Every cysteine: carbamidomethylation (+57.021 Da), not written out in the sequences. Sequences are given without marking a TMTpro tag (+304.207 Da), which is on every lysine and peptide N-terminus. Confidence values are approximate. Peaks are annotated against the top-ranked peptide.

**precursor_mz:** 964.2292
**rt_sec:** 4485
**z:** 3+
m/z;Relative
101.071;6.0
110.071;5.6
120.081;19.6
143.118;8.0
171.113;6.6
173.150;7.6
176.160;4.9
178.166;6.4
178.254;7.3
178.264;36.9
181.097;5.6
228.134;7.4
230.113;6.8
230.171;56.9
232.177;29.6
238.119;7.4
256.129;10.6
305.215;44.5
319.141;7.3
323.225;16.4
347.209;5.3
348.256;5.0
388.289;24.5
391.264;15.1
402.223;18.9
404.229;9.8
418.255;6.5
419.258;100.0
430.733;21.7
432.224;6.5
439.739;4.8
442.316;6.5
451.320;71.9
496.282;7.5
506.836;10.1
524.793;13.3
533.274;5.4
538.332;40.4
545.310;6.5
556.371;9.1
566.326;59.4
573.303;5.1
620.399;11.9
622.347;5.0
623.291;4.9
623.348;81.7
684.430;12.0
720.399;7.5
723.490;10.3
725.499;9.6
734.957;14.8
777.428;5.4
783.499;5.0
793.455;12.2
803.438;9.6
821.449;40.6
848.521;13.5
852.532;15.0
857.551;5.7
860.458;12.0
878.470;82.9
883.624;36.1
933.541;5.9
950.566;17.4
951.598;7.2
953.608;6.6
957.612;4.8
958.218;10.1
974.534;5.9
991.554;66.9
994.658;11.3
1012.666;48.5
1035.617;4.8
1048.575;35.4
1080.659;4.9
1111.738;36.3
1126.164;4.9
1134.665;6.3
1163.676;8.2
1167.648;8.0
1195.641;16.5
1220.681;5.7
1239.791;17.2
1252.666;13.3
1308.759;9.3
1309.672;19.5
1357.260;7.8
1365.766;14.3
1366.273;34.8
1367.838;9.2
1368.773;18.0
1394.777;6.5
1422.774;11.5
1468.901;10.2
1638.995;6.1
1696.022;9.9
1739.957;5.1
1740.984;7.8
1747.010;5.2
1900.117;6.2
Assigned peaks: 101.07 = immonium Q, 120.08 = immonium F, 143.12 = internal GI-CO, 171.11 = internal GI, 228.13 = internal QV, 230.11 = internal TQ, 238.12 = internal GPT-H2O, 256.13 = internal GPT, 305.22 = cleaved tag, 319.14 = internal GFGG, 391.26 = a1, 419.26 = b1, 442.32 = y2²⁺, 451.32 = y1, 506.84 = y3²⁺, 538.33 = a2, 556.37 = y4²⁺, 566.33 = b2, 573.30 = internal PTGIGF, 620.40 = y5²⁺, 623.35 = b3, 684.43 = y6²⁺, 720.40 = b4, 734.96 = y7²⁺, 793.46 = a5, 803.44 = b5-H2O, 821.45 = b5, 848.52 = y10²⁺, 860.46 = b6-H2O, 878.47 = b6, 883.62 = y2, 950.57 = y12²⁺, 958.22 = parent-H2O³⁺, 974.53 = b7-NH3, 991.55 = b7, 994.66 = y3-H2O, 1012.67 = y3, 1035.62 = y14²⁺, 1048.58 = b8, 1111.74 = y4, 1134.67 = y16²⁺, 1167.65 = a9, 1195.64 = b9, 1220.68 = b18²⁺, 1239.79 = y5, 1252.67 = b10, 1394.78 = a12, 1422.77 = b12, 1468.90 = y7, 1639.00 = y9, 1696.02 = y10, 1900.12 = y12
Top hit: NFGPTGIGFGGLTQQVEKK
Confidence in the match: very strong
Alternative assignments: none in contention
Modifications: only the fixed ones
Elemental formula: C113[13C]21H215N27[15N]6O36
Backbone bonds with an ion: 17 of 18
Neutral mass: 2889.666 Da
Order not shown by the fragments: G11-L12

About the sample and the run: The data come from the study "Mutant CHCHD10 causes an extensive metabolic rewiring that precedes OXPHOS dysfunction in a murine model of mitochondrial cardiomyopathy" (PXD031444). The biological source of the sample is Mus musculus. Sample conditions: material: heart. Digestion was done with trypsin. These are HCD spectra acquired on Orbitrap Fusion Lumos.